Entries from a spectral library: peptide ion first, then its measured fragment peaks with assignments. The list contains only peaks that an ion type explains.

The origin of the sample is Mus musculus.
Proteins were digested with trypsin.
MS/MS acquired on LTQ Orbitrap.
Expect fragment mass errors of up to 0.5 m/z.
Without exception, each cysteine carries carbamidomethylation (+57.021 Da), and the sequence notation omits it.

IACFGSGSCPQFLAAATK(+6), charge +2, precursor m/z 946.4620
325.29 <13.8> [y3]
396.27 <60.1> [y4]
467.30 <30.4> [y5]
618.35 <19.1> [b6-H2O]
636.21 <14.7> [b6]
675.28 <15.2> [b7-H2O]
727.52 <27.2> [y7]
728.50 <14.2> [y7 iso1]
774.50 <14.9> [y15(2+)]
854.52 <84.5> [y16(2+)]
890.01 <31.3> [y17(2+)]
912.47 <14.0> [a9]
922.37 <62.3> [b9-H2O]
937.50 <21.9> [parent-H2O(2+)]
952.73 <18.2> [y9]
1112.64 <82.5> [y10]
1113.65 <13.0> [y10 iso1]
1199.71 <45.4> [y11]
1238.63 <16.7> [y12-H2O]
1256.61 <87.1> [y12]
1257.75 <39.3> [y12 iso1]
1343.48 <58.2> [y13]
1382.61 <17.5> [y14-H2O]
1400.92 <100.0> [y14]
1401.75 <32.9> [y14 iso1]
1407.64 <22.1> [b13-H2O]
1425.70 <16.1> [b13]
1478.54 <19.5> [b14-H2O]
1496.53 <42.9> [b14]
1497.49 <13.4> [b14 iso1]
1547.76 <33.1> [y15]
1548.90 <15.7> [y15 iso1]
1567.60 <35.4> [b15]
1721.66 <13.7> [b17-H2O]
Conf.: almost certain

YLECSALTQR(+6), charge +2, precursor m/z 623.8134
249.28 <24.8> [a2]
277.07 <29.2> [b2]
309.29 <10.9> [y2]
406.34 <8.9> [b3]
410.28 <70.7> [y3]
485.72 <16.4> [y8(2+)]
523.48 <42.4> [y4]
542.43 <5.8> [y9(2+)]
566.37 <13.5> [b4]
594.43 <30.1> [y5]
614.76 <100.0> [parent-H2O(2+)]
681.47 <37.1> [y6]
724.41 <8.0> [b6]
819.42 <10.3> [b7-H2O]
837.29 <26.5> [b7]
841.55 <65.4> [y7]
952.43 <6.4> [y8-H2O]
953.46 <9.2> [y8-NH3]
970.68 <85.9> [y8]
Conf.: almost certain

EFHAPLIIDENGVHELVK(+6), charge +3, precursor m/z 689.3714
396.23 <20.9> [b3-H2O]
467.27 <38.3> [b4-H2O]
468.27 <9.1> [b4-H2O iso1]
494.49 <9.2> [y4]
516.13 <17.7> [y9(2+)]
597.72 <100.0> [y16(3+)]
629.76 <7.0> [y11(2+)]
631.56 <21.2> [y5 or b11-H2O(2+)]
787.59 <16.1> [y7]
788.57 <7.0> [y7 iso1]
790.31 <16.9> [b7-H2O]
791.38 <75.7> [y14(2+)]
827.20 <74.7> [y15(2+)]
895.85 <24.1> [y16(2+)]
901.42 <9.7> [y8]
948.57 <23.1> [b17-H2O(2+)]
957.97 <28.1> [b17(2+)]
1145.61 <9.7> [y10]
Conf.: almost certain